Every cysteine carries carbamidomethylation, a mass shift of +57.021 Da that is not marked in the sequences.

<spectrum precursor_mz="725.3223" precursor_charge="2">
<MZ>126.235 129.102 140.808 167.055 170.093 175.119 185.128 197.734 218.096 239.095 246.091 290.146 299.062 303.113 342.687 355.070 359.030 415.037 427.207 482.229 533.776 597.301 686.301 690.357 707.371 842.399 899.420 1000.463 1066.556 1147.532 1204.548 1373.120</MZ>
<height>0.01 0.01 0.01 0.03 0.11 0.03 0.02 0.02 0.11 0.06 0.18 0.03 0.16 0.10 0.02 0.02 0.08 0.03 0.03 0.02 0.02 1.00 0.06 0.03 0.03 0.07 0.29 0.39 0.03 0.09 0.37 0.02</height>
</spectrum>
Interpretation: NMGFTGGVCVHDR - 0.99
Modifications: only the fixed ones; Precursor error: +0.8 ppm; Intensity explained: 50%; Bond coverage: 9 of 12; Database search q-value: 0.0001; Protein's organism: Trichoplusia ni; Observed mass: 1448.630 Da; Order taken from the database: N1-M2, G7-V8, C9-V10
Assignments:
m/z 1000.463: y9
m/z 1204.548: y11
m/z 899.420: y8
m/z 246.091: b2
m/z 218.096: a2
m/z 303.113: b3
m/z 1147.532: y10
m/z 842.399: y7
m/z 686.301: y5
m/z 175.119: y1
m/z 427.207: y3
m/z 290.146: y2

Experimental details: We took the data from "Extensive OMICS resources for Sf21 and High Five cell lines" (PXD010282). The study's record names Spodoptera frugiperda and Trichoplusia ni. Protease for the digest: trypsin. Charge deconvolution was applied to those fragments whose charge was readable.